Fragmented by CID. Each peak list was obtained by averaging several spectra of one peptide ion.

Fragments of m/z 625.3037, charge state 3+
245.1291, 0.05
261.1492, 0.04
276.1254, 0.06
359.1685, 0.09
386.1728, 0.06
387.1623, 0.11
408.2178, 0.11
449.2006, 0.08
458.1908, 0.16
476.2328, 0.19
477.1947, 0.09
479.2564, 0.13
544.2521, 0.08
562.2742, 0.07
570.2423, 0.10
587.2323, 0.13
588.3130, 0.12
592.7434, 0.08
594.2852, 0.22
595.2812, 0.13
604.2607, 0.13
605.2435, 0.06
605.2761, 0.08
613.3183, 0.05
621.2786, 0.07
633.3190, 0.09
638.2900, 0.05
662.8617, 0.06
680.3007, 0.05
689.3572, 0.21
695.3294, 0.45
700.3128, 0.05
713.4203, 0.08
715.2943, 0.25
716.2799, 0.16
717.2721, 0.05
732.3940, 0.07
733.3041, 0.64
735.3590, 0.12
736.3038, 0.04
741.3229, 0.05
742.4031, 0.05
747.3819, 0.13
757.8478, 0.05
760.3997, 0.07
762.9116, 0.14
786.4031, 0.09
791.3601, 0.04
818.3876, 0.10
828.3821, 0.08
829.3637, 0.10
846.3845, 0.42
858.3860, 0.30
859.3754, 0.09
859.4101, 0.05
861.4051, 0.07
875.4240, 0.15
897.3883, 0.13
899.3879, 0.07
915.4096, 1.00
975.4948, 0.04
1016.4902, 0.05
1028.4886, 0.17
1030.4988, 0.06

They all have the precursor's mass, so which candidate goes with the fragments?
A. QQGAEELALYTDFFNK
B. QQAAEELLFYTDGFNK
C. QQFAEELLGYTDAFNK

Choice C (QQFAEELLGYTDAFNK).

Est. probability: 99%
Peak labels:
  261.1492 y2
  276.1254 QF internal
  386.1728 b3-H2O
  387.1623 b3-NH3
  408.2178 y3
  449.2006 y8-H2O²⁺
  458.1908 b4-NH3
  477.1947 FAEE internal
  479.2564 y4
  562.2742 y10-H2O²⁺
  587.2323 b5-NH3
  594.2852 y5
  595.2812 y5 M+1
  604.2607 b5
  695.3294 y6
  715.2943 b6-H2O
  716.2799 b6-NH3
  717.2721 b6-NH3 M+1
  733.3041 b6
  818.3876 a7
  828.3821 b7-H2O
  829.3637 b7-NH3
  846.3845 b7
  858.3860 y7
  859.3754 y7 M+1
  897.3883 y8-H2O
  915.4096 y8
  1016.4902 b9
  1028.4886 y9